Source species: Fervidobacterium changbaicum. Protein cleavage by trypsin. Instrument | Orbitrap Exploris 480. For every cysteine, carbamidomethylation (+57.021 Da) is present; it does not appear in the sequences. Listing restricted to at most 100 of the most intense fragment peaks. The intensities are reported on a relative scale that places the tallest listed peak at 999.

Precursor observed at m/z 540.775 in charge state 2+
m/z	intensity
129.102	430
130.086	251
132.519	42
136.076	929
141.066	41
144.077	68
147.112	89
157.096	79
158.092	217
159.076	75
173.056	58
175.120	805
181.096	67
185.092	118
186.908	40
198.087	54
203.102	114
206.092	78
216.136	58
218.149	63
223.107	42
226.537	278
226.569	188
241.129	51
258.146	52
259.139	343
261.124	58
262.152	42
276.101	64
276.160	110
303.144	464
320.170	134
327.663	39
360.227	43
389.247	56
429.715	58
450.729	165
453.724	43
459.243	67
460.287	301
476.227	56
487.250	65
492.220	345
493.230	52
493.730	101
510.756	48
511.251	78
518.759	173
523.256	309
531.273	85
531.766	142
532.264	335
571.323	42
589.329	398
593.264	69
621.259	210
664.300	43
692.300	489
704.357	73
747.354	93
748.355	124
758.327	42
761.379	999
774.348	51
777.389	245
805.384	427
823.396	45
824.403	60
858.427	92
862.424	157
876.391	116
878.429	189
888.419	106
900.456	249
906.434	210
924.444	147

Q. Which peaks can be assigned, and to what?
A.
y1	175.120
y3	389.247
y4	460.287
y5	589.329
y6	704.357
y7	761.379
y8^2	459.243
b2	320.170
b4	492.220
b5	621.259
b6	692.300
b7	805.384
b8	906.434
b8^2	453.724
y1-NH3	158.092
y2-NH3	259.139
y5-H2O	571.323
y8-NH3	900.456
y8-NH3^2	450.729
b2-NH3	303.144
b8-H2O	888.419
a5	593.264
a6	664.300
a7	777.389
precursor-H2O^2	531.766
precursor-NH3^2	532.264
int. GD	173.056
imm(Y)	136.076

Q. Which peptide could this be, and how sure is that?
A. YRGDEAITR
Assignment confidence: near certain, 99%

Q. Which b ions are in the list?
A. b2, b4, b5, b6, b7 and b8.

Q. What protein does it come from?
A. SLH domain-containing protein (CBS1_07150, A0AAE5XC89), residues 51 to 59.

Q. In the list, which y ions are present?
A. y1, y3, y4, y5, y6, y7 and y8.

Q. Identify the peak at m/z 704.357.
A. What appears at m/z 704.357 is y6, namely the last 6 residues (DEAITR), charge 1+.